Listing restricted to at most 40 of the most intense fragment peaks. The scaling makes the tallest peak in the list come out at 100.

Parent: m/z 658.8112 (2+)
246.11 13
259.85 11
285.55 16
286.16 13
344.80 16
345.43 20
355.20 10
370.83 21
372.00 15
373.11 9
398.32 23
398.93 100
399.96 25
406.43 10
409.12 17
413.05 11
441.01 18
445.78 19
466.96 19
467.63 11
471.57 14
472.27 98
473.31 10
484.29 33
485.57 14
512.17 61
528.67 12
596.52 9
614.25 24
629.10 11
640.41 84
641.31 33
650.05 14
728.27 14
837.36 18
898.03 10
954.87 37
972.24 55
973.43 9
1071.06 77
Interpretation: MNVDENPATPTK - very high, 99%
Modified residues: none
Molecular formula: C54H89N15O21S
Precursor mass error: +0.0 ppm
Cleavages seen: 4 of 11
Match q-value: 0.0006
Protein match: Thioredoxin (trxA, A0ABQ0E867)
Residues: 56-67
Protein's organism: Desulfovibrio falkowii
Observed mass: 1315.608 Da
Order not shown by the fragments: M1-N2, D4-E5, P7-K12
Ions assigned:
614.25	y6
728.27	y7
972.24	y9
1071.06	y10
246.11	b2
344.80	b3 or y3
973.43	y9 M+1

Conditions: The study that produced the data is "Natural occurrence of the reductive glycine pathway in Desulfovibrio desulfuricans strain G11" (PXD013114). This sample is of Desulfovibrio falkowii origin. Tests whether Desulfovibrio desulfuricans strain G11 fixes CO2 through the reductive glycine pathway. Label-free proteomes of cells grown autotrophically (H2/CO2/sulphate) were compared with cells grown heterotrophically with added acetate (acetate/H2/CO2/sulphate), in biological replicates; only two heterotrophic runs are in this set. Cell pellets sonicated; 10 µg protein on C18 Empore stage-tip, DTT reduction, alkylation, on-tip trypsin digestion; nanoLC (Magic C18AQ) with LTQ-Orbitrap XL, label-free. Recorded for this sample: strain: G11 (DSM 7057); material: cells; medium: heterotrophic (acetate/H2/CO2/sulphate); time: late exponential phase. Digestion was done with trypsin. Frag. method: CID. The fragment scans are low resolution (about ±0.5 m/z).